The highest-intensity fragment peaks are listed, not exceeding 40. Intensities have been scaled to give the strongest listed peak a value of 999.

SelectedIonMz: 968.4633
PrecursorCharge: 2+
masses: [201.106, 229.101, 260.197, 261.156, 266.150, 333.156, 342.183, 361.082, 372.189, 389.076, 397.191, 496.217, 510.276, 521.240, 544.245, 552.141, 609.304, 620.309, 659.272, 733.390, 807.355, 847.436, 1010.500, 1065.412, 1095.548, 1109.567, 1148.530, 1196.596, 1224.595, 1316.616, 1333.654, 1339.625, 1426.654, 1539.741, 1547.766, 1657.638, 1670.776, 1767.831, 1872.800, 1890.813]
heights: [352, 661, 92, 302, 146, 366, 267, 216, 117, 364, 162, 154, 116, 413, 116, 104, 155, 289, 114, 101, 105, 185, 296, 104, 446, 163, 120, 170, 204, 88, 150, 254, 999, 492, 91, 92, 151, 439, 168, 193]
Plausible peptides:
  PAPMISDDVYNIVMENK | near certain, 99%
Modified residues: none | Elemental formula: C84H134N20O28S2 | Theoretical neutral mass: 1934.9118 Da | Mass error: +0.1 ppm | Matched intensity: 68% | Species: Saccharomyces cerevisiae | Precursor neutral mass: 1934.912 Da | Order taken from the database: P1-A2, M14-E15, N16-K17
Fragment assignments: internal PM-CO at 201.106, internal PM at 229.101, y2 at 261.156, b3 at 266.150, internal PMI at 342.183, y3-H2O at 372.189, b4 at 397.191, b5 at 510.276, y4 at 521.240, internal PMISD at 544.245, y5 at 620.309, internal PMISDD at 659.272, y6 at 733.390, y7 at 847.436, y8 at 1010.500, y9 at 1109.567, y10 at 1224.595, b12 at 1316.616, y11 at 1339.625, y12 at 1426.654, y13 at 1539.741, y14 at 1670.776, y15 at 1767.831

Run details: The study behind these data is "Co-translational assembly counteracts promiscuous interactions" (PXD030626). The sample under study is from Saccharomyces cerevisiae. Sample conditions: material: affinity pull-down eluate. The sample was digested using trypsin. The instrument was Orbitrap Fusion Lumos. Fragment peaks have been charge-reduced to 1+ wherever their charge could be determined.